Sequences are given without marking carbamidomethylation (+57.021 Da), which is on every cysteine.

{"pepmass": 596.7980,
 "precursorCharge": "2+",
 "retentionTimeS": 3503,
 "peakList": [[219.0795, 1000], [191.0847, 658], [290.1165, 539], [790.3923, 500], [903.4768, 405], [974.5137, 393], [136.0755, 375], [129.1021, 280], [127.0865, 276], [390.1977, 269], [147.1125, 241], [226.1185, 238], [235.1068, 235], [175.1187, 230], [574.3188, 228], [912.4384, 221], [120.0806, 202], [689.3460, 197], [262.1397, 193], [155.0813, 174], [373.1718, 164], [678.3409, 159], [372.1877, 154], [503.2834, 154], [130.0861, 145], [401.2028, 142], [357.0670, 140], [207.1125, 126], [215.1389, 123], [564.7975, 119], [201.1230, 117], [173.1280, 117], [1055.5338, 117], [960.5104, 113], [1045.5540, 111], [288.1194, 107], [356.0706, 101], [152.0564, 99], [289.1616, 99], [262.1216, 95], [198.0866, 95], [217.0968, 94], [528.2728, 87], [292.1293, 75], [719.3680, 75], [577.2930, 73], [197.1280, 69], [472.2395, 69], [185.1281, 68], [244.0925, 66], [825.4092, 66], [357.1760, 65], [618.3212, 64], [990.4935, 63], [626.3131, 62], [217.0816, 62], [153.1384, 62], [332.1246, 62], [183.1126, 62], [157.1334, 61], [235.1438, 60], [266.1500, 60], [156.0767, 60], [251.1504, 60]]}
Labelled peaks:
y1: 147.11
y2: 262.14
y3: 390.20
y4: 503.28
y5: 574.32
y6: 689.35
y7: 790.39
y8: 903.48
y9: 974.51
y10: 1045.55
b2: 219.08
b3: 290.12
y1-H2O: 129.10
y1-NH3: 130.09
y3-H2O: 372.19
y3-NH3: 373.17
b2-CH4SO: 155.08
b3-CH4SO: 226.12
b7-CH4SO: 626.31
a2: 191.08
a3: 262.12
precursor-CH4SO++: 564.80
AL-CO internal: 157.13
AL internal: 185.13
LT-H2O internal: 197.13
LT internal: 215.14
TD internal: 217.08
QD internal: 244.09
TDA internal: 288.12
IQD internal: 357.18
ALTD internal: 401.20
Peptide call: M(ox)AALTDAIQDK (confident)
Mods: oxidation on M1
Calculated monoisotopic mass: 1191.5805 Da
Mass error: +0.8 ppm
Matched intensity: 64%
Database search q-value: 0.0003
Peptide ends: one end was not made by the enzyme

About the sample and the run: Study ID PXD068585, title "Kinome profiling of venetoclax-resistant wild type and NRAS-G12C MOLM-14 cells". The sample derives from Homo sapiens. The sample: strain: MOLM-14; material: cells; genotype: NRAS G12C; extract: multiplexed kinase inhibitor bead enrichment. Proteolytic enzyme: trypsin. MS2 spectra: HCD, acquired on Q Exactive HF.